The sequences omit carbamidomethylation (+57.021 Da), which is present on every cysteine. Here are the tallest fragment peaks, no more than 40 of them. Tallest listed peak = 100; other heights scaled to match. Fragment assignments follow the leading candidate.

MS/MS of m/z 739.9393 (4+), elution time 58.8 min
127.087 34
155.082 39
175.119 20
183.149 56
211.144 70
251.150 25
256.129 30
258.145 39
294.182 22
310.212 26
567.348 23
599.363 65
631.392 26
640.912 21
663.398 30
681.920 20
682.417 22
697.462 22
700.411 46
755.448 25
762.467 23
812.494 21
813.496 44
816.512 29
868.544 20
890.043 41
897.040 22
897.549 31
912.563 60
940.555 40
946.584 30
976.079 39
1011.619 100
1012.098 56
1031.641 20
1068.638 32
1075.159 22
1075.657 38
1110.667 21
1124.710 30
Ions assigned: y1 +R 175.12; y5 599.36; y6 +T 700.41; y7 +L 813.50; y8 +V 912.56; y10 +LV 1124.71; y11++ +H 631.39; y12++ +T 681.92; y13++ +F 755.45; y16++ +GLL 897.04; y17++ +S 940.56; y18++ +A 976.08; b2 +GP 155.08; b3 +T 256.13; a2 127.09; int(PL-CO) 183.15; int(PL) 211.14; int(HL) 251.15; int(SGL) 258.15; int(PLV) 310.21; int(PLVSGL) 567.35; y12++ isotope 682.42; y16++ isotope 897.55
Potential peptides: {"GPTPLVSGLLAASGLLFTHLVVLTPKAQR": "99%"}
Modifications: none; Molecular formula: C137H230N36O36; Precursor mass error: +0.3 ppm; Explained intensity: 60%; Taxon: Homo sapiens; Residues whose order the peaks leave open: G1-P2, P4-A11, G14-L16, L20-V21, P25-Q28

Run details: Source species: Homo sapiens. Which fragmentation method? HCD.